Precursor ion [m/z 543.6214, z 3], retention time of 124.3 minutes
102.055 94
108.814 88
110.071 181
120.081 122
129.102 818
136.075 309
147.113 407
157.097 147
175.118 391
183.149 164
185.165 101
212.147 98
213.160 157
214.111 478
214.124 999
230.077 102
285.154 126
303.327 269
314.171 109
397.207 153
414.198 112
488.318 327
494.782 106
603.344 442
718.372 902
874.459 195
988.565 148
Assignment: IVNDLAEGVDDSILR 90%
Mods: none; Chemical formula: C69H117N19O26; Bonds covered: 6 of 14; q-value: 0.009; From protein: DNA-directed RNA polymerase subunit beta (rpoB, B9L7J6); Location: 334-348; Measured neutral mass: 1627.842 Da; Stretches of unproven order: I1-V2, N3-E7, G8-V9, S12-L14
Assigned peaks:
immonium E: 102.055
y(1)+: 175.118
a(2)+: 185.165
b(2)+: 213.160
internal LAE: 314.171
internal NDLA: 414.198
y(4)+: 488.318
y(5)+: 603.344
y(6)+: 718.372
y(8)+: 874.459

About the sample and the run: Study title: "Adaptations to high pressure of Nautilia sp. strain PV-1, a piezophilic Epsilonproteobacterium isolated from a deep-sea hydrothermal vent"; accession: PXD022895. The sample originates from Nautilia sp. PV-1. Sample details: strain: PV-1; material: cells; genome: NZ_CP026530. Digestion was done with trypsin. Instrument | Q Exactive HF.